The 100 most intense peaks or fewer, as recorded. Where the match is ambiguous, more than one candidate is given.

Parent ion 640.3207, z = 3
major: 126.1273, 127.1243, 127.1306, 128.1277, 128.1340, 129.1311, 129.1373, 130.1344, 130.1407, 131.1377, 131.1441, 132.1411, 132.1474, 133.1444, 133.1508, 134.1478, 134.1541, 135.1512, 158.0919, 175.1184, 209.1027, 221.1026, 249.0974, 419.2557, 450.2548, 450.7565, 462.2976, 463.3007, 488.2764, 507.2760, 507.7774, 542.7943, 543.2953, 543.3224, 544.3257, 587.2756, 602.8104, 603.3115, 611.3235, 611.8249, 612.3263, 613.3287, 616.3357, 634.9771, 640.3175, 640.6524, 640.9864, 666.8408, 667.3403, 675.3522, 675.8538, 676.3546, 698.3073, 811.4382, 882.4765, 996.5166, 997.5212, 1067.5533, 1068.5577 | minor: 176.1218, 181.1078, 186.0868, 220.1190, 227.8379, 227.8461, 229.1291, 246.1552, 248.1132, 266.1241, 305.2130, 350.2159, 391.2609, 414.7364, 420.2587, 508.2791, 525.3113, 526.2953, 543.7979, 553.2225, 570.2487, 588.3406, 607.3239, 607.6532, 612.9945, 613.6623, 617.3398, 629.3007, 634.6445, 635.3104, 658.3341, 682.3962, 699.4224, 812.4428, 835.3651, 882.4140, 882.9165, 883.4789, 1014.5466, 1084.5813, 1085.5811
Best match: (tmtpro)-NC(triox)QHANAERPTVAR
Match probability: 0.90
Chemical formula: C70[13C]7H128N26[15N]2O27S
Precursor error: +0.1 ppm
Matched intensity: 72%
Protein's organism: Homo sapiens
Observed mass: 1917.940 Da
Order not fixed by the main ion series: P10-V12
Fragment matches: 175.1184 = y1; 246.1552 = y2; 543.3224 = y5; 699.4224 = y6; 350.2159 = y6++; 414.7364 = y7++; 450.2548 = y8++; 507.2760 = y9++; 1084.5813 = y10; 542.7943 = y10++; 611.3235 = y11++; 675.3522 = y12++; 419.2557 = b1; 570.2487 = b2; 698.3073 = b3; 835.3651 = b4; 158.0919 = y1-NH3; 229.1291 = y2-NH3; 525.3113 = y5-H2O; 526.2953 = y5-NH3; 682.3962 = y6-NH3; 811.4382 = y7-NH3; 882.4765 = y8-NH3; 996.5166 = y9-NH3; 1067.5533 = y10-NH3; 602.8104 = y11-NH3++; 666.8408 = y12-NH3++; 553.2225 = b2-NH3; 391.2609 = a1; 634.6445 = precursor-NH3+++; 640.3175 = precursor+++; 181.1078 = internal-HA-CO; 186.0868 = internal-AN; 209.1027 = internal-HA; 266.1241 = internal-QH; 305.2130 = cleaved tag; 126.1273 = tag reporter; 127.1243 = tag reporter; 127.1306 = tag reporter; 128.1277 = tag reporter; 128.1340 = tag reporter; 129.1311 = tag reporter; 129.1373 = tag reporter; 130.1344 = tag reporter; 130.1407 = tag reporter; 131.1377 = tag reporter; 131.1441 = tag reporter; 132.1411 = tag reporter; 132.1474 = tag reporter; 133.1444 = tag reporter; 133.1508 = tag reporter; 134.1478 = tag reporter; 134.1541 = tag reporter; 135.1512 = tag reporter; 176.1218 = y1 isotope; 420.2587 = b1 isotope; 450.7565 = y8++ isotope; 507.7774 = y9++ isotope; 508.2791 = y9++ 2nd isotope; 543.2953 = y10++ isotope; 543.7979 = y10++ 2nd isotope; 544.3257 = y5 isotope; 603.3115 = y11-NH3++ isotope; 611.8249 = y11++ isotope; 612.3263 = y11++ 2nd isotope; 634.9771 = precursor-NH3+++ isotope; 635.3104 = precursor-NH3+++ 2nd isotope; 667.3403 = y12-NH3++ isotope; 812.4428 = y7-NH3 isotope; 883.4789 = y8-NH3 isotope; 997.5212 = y9-NH3 isotope; 1068.5577 = y10-NH3 isotope; 1085.5811 = y10 isotope

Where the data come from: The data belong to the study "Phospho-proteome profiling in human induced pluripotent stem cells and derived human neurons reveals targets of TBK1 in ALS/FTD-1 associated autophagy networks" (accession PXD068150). Species: Homo sapiens. Sample details: method: TMTpro 18-plex, Orbitrap HCD MS2. Digested with trypsin. Fragmentation | HCD.